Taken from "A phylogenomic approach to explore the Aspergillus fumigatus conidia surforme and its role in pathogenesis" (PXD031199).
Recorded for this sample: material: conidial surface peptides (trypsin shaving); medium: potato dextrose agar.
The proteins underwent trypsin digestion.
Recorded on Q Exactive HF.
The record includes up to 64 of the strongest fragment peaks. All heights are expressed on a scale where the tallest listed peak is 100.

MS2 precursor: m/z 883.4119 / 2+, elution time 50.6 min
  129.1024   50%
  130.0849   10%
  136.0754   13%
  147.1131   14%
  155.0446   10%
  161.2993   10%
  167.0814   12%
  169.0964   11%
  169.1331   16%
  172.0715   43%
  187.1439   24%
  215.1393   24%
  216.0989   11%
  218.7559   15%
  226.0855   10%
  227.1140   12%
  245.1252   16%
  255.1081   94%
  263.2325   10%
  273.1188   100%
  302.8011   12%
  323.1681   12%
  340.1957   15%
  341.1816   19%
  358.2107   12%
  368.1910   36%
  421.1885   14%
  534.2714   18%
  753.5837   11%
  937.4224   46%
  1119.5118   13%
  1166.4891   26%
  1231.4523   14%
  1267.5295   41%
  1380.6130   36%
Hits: {"GNTIITNDGNTMLRDM": "firm"}
Modifications: none
Elemental formula: C70H120N22O27S2
Theoretical neutral mass: 1764.8135 Da
Precursor mass error: -2.4 ppm
Explained intensity: 65%
Backbone bonds with an ion: 8 of 15
Neutral mass: 1764.809 Da
Peptide ends: one end was not made by the enzyme
Order taken from the database: G1-N2, N7-D8, G9-M12, R14-M16
Annotation: 155.0446: b2-NH3+; 172.0715: b2+; 187.1439: int. TI-CO; 215.1393: int. TI; 216.0989: int. NT; 245.1252: a3+; 255.1081: b3-H2O+; 273.1188: b3+; 368.1910: b4-H2O+; 421.1885: y3+; 534.2714: y4+; 937.4224: y8+; 1166.4891: y10+; 1267.5295: y11+; 1380.6130: y12+